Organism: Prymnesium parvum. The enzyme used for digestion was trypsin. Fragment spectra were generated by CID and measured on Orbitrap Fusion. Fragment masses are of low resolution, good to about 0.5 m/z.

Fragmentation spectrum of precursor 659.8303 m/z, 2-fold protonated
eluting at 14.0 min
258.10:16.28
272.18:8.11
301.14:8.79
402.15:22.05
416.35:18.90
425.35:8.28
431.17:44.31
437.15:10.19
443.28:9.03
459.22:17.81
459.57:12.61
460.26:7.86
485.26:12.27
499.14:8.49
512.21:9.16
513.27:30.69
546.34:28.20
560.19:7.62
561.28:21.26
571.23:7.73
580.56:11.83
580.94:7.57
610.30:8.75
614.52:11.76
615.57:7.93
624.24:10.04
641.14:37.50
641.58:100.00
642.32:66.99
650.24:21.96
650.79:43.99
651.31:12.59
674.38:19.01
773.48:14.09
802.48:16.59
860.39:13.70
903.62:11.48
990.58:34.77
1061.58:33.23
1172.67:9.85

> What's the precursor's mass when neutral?
1317.646 Da. Working: subtract the proton mass 1.00728 from the m/z, then multiply by 2.

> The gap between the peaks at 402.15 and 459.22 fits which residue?
The match is glycine (G): gap 57.07, residue mass 57.02.

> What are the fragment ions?
* 402.15 = y(4)
* 459.22 = y(5) +G
* 546.34 = y(6) +S
* 674.38 = y(7) +Q
* 802.48 = y(8) +Q
* 903.62 = y(9) +T
* 990.58 = y(10) +S
* 1061.58 = y(11) +A
* 580.94 = y(12) 2+ +V
* 258.10 = b(3) +SAV
* 416.35 = b(5) +AS
* 773.48 = b(8) +TQQ
* 860.39 = b(9) +S
* 1172.67 = b(13)
* 499.14 = b(6)-H2O
* 301.14 = a(4)
* 650.79 = precursor-H2O 2+

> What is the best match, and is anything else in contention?
  SAVASTQQSGPSAK (prob. 0.99)

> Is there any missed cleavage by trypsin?
None.

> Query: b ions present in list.
b3, b5, b8, b9 and b13.

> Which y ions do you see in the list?
y4, y5, y6, y7, y8, y9, y10, y11 and y12.

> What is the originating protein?
DDT domain-containing protein (AB1Y20_002523, A0AB34J997), residues 302 to 315.